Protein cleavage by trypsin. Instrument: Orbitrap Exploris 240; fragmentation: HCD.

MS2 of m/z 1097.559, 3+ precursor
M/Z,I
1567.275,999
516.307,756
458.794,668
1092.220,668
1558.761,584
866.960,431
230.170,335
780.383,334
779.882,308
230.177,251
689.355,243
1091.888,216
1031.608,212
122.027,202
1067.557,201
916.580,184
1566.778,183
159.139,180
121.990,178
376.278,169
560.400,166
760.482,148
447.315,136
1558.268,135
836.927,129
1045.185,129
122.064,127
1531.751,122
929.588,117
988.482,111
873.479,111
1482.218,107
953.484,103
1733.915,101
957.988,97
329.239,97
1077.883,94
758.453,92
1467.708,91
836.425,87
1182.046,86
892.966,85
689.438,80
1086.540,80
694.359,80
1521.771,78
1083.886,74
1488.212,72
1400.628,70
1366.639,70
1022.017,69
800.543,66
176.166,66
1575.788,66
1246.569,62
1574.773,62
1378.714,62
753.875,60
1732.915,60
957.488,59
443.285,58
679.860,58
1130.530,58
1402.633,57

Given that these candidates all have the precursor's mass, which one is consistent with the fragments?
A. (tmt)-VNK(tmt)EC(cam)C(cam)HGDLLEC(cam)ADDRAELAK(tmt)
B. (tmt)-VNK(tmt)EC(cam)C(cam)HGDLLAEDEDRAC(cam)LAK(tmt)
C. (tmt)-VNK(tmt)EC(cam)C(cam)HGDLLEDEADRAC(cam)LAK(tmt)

Option A.

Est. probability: 99%
Fragment annotation: y7^2 (516.307) | y6^2 (458.794) | p-17^3 iso1 (1092.220) | b9 (1558.761) | y13^2 (866.960) | whole tag (230.170) | b9^2 iso1 (780.383) | b9^2 (779.882) | y10^2 (689.355) | p-17^3 (1091.888) | y7 (1031.608) | y6 (916.580) | y1 (376.278) | y3 (560.400) | y5 (760.482) | y2 (447.315) | b10^2 iso1 (836.927) | b4 (929.588) | y13 iso1 (1733.915) | b12^2 iso1 (957.988) | b1 (329.239) | b10^2 (836.425) | b11^2 (892.966) | y4 (689.438) | b3 (800.543) | y11^2 (753.875) | y13 (1732.915) | b12^2 (957.488) | b2 (443.285) | b15^2 (1130.530)